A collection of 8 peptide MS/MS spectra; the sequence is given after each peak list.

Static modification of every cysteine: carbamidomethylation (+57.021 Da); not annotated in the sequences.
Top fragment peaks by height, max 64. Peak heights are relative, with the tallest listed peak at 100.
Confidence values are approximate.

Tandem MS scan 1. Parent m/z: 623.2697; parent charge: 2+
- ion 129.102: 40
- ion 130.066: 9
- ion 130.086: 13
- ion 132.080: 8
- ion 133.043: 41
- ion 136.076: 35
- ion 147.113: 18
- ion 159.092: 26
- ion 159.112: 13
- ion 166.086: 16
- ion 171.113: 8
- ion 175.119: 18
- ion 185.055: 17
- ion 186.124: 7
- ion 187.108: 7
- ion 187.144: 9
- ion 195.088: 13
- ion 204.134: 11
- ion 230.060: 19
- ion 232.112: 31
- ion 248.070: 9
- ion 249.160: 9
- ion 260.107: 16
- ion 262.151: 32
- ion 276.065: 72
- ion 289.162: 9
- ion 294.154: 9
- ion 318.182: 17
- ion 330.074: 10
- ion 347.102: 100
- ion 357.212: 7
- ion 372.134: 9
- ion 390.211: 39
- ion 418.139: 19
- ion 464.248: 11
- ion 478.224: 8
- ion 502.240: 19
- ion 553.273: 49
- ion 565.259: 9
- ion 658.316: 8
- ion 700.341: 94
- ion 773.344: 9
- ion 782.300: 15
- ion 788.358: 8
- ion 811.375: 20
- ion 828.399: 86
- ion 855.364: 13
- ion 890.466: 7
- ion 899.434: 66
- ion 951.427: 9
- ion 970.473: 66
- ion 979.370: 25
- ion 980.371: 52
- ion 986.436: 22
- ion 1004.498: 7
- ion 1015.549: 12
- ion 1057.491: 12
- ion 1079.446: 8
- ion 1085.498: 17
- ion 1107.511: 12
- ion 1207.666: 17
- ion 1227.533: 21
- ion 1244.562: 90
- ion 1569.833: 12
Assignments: 133.04 a1; 136.08 immonium Y; 175.12 y1; 248.07 a2; 276.07 b2; 289.16 y2; 347.10 b3; 390.21 y3; 418.14 b4; 553.27 y4; 700.34 y5; 811.38 y6-NH3; 828.40 y6; 899.43 y7; 970.47 y8; 1085.50 y9
Interpretation: CDAAQFYTNR
Certainty: almost certain
Close rivals: none
Matched intensity: 49%
Backbone bonds with an ion: 9 of 9

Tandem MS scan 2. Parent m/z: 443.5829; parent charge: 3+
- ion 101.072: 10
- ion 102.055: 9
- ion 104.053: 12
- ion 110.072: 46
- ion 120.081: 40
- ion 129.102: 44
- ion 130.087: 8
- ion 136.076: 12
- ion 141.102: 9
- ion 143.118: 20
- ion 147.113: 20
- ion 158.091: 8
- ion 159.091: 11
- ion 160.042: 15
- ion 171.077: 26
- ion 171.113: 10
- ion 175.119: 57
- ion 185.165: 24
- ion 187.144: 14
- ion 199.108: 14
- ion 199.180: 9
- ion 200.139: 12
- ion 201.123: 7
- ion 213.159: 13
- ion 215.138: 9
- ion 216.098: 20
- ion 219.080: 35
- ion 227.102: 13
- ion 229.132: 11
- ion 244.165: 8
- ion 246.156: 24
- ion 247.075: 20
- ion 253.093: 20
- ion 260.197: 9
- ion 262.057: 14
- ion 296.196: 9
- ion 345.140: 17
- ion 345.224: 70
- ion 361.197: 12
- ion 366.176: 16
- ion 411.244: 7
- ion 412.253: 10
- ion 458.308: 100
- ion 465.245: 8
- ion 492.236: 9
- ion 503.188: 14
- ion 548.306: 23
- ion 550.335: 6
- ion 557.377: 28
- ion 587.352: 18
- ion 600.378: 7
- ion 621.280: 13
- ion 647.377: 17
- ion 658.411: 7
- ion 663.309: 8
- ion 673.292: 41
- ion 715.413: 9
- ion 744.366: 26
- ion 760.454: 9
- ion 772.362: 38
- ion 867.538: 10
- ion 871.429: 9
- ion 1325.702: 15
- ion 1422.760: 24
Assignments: 110.07 immonium H; 136.08 immonium Y; 158.09 y1-NH3; 175.12 y1; 229.13 y2-NH3; 246.16 y2; 345.22 y3; 366.18 internal HDL; 458.31 y4; 503.19 b4; 557.38 y5; 673.29 b6; 744.37 a7; 772.36 b7; 871.43 b8
Interpretation: SYHDLGVVLVAR
Certainty: almost certain
Close rivals: none
Matched intensity: 41%
Backbone bonds with an ion: 7 of 11

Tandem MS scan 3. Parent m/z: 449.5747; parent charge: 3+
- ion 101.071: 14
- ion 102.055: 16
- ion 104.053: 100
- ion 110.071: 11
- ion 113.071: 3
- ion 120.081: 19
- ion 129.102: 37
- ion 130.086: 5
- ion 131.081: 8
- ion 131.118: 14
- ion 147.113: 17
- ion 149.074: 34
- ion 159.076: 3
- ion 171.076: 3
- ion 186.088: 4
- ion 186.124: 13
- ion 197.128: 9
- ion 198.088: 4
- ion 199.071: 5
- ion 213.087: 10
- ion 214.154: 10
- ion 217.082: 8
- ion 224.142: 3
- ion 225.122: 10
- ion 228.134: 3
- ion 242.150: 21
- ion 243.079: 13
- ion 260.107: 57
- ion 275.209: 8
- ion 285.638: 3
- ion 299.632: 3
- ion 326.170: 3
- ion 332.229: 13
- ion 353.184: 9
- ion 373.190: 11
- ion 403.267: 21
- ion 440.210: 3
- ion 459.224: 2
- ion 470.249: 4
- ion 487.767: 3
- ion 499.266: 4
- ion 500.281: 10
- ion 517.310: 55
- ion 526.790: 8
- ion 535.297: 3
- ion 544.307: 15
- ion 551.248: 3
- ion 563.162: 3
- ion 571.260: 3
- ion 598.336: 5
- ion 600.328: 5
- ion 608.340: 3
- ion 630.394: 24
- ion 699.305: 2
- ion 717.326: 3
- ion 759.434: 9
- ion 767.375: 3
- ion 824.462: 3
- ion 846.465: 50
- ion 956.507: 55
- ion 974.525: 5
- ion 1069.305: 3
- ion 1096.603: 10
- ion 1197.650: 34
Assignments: 101.07 immonium Q; 102.06 immonium E; 104.05 immonium M; 129.10 y1-H2O; 130.09 y1-NH3; 147.11 y1; 186.09 internal NA; 186.12 internal GK; 199.07 internal SE-H2O; 214.15 internal QI-CO; 217.08 internal SE; 228.13 internal IN; 242.15 internal QI; 243.08 b2-NH3; 260.11 b2; 275.21 y2; 332.23 y3; 373.19 b3; 403.27 y4; 487.77 y9²⁺; 500.28 y5-NH3; 517.31 y5; 535.30 y10-H2O²⁺; 544.31 y10²⁺; 571.26 b5-NH3; 608.34 y11²⁺; 630.39 y6; 699.31 b6-H2O; 717.33 b6; 759.43 y7; 846.47 y8; 956.51 y9-H2O; 974.53 y9; 1197.65 y11-H2O
Interpretation: MQIQSEINAGKK
Certainty: almost certain
Close rivals: none
Matched intensity: 76%
Backbone bonds with an ion: 11 of 11

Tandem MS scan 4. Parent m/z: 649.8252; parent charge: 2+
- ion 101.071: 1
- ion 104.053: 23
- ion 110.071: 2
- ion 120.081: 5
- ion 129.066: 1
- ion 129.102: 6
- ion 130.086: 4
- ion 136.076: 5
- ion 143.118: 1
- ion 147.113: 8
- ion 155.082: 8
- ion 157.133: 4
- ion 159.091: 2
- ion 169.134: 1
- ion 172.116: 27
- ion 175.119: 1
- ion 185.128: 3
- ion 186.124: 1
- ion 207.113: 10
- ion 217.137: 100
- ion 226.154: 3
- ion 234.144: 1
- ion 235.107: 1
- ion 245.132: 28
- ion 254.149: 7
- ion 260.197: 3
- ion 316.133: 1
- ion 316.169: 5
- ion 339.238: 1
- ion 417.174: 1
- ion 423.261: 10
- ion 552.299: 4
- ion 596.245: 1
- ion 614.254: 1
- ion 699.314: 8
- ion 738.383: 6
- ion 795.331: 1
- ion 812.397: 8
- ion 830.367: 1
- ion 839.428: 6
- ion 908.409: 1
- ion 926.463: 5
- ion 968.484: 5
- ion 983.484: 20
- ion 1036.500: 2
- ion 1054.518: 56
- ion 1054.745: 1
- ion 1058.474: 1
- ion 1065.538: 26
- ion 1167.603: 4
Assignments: 101.07 internal AG-CO; 104.05 immonium M; 129.07 internal AG; 129.10 y1-H2O; 130.09 y1-NH3; 136.08 immonium Y; 147.11 y1; 157.13 internal LA-CO; 159.09 immonium W; 185.13 internal LA; 217.14 a2; 245.13 b2; 260.20 y2; 316.17 b3; 417.17 internal TWE; 423.26 y3; 552.30 y4; 738.38 y5; 839.43 y6; 926.46 y7; 983.48 y8; 1054.52 y9; 1167.60 y10
Interpretation: MLAGSTWEYLK
Certainty: almost certain
Close rivals: none
Matched intensity: 71%
Backbone bonds with an ion: 10 of 10

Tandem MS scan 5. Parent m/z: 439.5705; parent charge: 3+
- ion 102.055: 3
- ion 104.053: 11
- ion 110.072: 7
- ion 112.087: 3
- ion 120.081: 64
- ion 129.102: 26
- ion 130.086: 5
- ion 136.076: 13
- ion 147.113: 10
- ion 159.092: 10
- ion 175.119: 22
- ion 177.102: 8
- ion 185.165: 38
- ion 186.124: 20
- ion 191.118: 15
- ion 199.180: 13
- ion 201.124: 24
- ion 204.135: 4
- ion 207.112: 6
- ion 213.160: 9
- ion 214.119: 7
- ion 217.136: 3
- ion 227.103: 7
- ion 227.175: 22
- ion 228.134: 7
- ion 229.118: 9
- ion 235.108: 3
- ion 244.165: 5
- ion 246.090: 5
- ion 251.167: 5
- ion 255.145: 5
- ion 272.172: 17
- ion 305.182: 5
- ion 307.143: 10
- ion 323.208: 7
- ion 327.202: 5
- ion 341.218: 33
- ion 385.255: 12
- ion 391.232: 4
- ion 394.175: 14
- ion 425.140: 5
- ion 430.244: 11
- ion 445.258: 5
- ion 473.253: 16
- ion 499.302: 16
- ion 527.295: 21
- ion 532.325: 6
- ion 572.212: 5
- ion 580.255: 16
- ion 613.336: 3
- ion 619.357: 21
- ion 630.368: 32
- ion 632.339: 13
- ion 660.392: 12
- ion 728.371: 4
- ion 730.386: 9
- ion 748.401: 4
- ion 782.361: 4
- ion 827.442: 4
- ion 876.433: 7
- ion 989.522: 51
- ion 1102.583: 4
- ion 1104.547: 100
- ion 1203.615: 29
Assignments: 102.06 immonium E; 104.05 immonium M; 112.09 immonium R-NH3; 175.12 y1; 185.17 a2; 213.16 b2; 251.17 y4²⁺; 613.34 y5-NH3; 630.37 y5; 728.37 y6-NH3; 876.43 y7; 989.52 y8; 1104.55 y9; 1203.62 y10
Interpretation: LVDLMDEGIRR
Certainty: almost certain
Close rivals: none
Matched intensity: 35%
Backbone bonds with an ion: 7 of 10

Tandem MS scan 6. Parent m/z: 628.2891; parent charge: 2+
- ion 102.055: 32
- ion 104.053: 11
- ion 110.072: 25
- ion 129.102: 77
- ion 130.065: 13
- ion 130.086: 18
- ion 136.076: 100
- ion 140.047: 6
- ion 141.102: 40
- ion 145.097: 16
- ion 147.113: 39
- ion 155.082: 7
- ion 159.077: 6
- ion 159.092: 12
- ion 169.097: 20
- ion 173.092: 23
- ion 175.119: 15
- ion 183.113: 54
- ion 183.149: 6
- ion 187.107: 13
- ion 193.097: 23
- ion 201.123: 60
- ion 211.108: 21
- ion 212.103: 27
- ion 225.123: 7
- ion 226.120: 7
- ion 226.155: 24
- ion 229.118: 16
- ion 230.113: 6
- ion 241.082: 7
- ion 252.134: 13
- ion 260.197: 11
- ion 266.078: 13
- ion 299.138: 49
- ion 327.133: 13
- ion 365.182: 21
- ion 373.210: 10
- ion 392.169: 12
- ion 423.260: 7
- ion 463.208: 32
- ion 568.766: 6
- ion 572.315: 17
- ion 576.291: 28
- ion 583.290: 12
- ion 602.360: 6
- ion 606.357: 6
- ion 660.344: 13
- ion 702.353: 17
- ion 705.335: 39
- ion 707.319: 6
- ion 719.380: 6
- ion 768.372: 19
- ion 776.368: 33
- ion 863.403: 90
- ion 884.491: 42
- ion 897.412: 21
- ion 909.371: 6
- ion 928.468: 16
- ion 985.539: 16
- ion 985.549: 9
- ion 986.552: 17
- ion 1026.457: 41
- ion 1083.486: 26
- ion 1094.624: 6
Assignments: 102.06 immonium E; 136.08 immonium Y; 145.10 a2; 155.08 b2-H2O; 173.09 b2; 175.12 y1; 212.10 b3-H2O; 230.11 b3; 392.17 y3; 463.21 y4; 576.29 y5; 705.34 y6; 776.37 y7; 863.40 y8; 1026.46 y9; 1083.49 y10
Interpretation: ATGYSAELACGR
Certainty: almost certain
Close rivals: none
Matched intensity: 37%
Backbone bonds with an ion: 9 of 11

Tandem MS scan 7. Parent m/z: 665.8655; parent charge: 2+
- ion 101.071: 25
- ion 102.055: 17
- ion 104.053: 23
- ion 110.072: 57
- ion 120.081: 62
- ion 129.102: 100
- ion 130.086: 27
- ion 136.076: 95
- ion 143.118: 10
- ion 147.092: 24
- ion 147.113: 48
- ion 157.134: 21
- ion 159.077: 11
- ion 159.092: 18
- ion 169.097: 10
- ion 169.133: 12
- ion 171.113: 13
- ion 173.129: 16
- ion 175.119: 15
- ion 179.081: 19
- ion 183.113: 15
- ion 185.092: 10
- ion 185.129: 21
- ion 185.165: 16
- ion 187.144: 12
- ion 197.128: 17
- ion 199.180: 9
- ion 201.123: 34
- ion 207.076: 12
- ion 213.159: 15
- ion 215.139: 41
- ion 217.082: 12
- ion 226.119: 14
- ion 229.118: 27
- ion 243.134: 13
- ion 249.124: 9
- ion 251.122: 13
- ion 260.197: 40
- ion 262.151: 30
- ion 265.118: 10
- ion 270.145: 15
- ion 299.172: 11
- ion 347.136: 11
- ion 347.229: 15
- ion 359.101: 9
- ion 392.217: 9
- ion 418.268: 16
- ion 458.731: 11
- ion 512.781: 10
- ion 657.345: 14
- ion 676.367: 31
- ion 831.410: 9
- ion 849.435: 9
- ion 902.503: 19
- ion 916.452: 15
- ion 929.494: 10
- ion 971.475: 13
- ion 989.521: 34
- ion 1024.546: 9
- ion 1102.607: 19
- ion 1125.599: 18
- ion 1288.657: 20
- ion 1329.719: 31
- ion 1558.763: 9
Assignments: 101.07 immonium Q; 129.10 y1-H2O; 130.09 y1-NH3; 147.11 y1; 201.12 a2; 229.12 b2; 260.20 y2; 347.23 y3; 418.27 y4; 657.35 precursor-NH3²⁺; 902.50 y8; 989.52 y9; 1102.61 y10
Interpretation: LDLSDQQIASLK
Certainty: almost certain
Close rivals: none
Matched intensity: 31%
Backbone bonds with an ion: 7 of 11

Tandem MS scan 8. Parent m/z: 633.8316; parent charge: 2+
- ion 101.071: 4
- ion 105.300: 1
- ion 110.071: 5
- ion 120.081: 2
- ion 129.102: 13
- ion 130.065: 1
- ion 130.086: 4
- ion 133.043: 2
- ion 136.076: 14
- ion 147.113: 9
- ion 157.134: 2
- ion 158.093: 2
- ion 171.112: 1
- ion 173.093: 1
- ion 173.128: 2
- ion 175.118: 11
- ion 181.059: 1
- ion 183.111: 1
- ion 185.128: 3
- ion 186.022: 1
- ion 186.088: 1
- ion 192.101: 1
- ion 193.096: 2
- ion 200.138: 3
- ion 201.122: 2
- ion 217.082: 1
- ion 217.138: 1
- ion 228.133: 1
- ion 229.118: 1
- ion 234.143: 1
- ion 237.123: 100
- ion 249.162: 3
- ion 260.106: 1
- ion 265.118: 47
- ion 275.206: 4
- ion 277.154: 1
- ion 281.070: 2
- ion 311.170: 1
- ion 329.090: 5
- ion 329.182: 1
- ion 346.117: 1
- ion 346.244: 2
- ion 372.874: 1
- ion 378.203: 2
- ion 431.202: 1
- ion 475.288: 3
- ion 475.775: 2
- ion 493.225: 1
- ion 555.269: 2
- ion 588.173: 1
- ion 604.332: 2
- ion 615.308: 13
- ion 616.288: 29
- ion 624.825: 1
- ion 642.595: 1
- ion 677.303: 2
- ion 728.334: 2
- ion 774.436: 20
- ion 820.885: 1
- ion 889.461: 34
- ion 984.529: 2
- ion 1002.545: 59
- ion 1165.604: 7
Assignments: 129.10 y1-H2O; 130.09 y1-NH3; 136.08 immonium Y; 147.11 y1; 171.11 internal GL; 200.14 internal AK; 201.12 internal LD-CO; 229.12 internal LD; 237.12 a2; 249.16 internal YL-CO; 265.12 b2; 275.21 y2; 277.15 internal YL; 311.17 internal EAK-H2O; 329.18 internal EAK; 346.24 y3; 378.20 b3; 475.29 y4; 493.23 b4; 604.33 y5; 624.83 precursor-H2O²⁺; 774.44 y7; 889.46 y8; 984.53 y9-H2O; 1002.55 y9; 1165.60 y10
Interpretation: TYLDGLEEAKK
Certainty: almost certain
Close rivals: none
Matched intensity: 75%
Backbone bonds with an ion: 9 of 10

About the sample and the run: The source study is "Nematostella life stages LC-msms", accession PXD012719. In terms of species, the sample is from Nematostella vectensis. Enzyme: trypsin. The spectra were recorded on Q Exactive. Peaks come from MaxQuant's processed lists, in which most multiply charged fragments are given as 1+.